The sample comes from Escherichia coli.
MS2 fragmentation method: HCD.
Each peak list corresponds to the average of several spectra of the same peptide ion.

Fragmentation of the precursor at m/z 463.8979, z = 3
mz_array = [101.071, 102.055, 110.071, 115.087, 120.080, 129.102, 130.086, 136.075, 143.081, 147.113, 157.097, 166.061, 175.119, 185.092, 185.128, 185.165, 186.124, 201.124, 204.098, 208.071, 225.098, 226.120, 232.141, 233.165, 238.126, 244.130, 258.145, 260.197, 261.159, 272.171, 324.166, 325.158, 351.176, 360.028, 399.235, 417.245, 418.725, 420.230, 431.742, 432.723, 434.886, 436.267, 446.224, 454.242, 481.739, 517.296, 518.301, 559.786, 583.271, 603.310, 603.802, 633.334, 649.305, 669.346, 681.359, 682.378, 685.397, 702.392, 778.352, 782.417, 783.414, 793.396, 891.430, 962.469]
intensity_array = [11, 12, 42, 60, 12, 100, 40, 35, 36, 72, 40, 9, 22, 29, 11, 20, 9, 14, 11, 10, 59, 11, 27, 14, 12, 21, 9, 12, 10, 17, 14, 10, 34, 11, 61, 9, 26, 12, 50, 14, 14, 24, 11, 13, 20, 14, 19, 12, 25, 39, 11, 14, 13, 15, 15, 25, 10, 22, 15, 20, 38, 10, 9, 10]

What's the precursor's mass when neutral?
Neutral mass = 3 × (m/z − 1.00728) = 1388.672 Da.

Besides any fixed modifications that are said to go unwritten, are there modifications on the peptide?
Yes, record propionamide on K10.

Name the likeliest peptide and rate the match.
  SPSGVALECK(pam)DGR 0.99

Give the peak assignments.
102.06  Imm-E
157.10  a2
175.12  y1
185.09  b2
232.14  y2
244.13  a3
325.16  y5 2+
434.89  y12 3+
446.22  y7 2+
481.74  y8 2+
559.79  y10 2+
603.31  y11 2+
603.80  y11 2+ 13C
649.31  y5
778.35  y6
891.43  y7
962.47  y8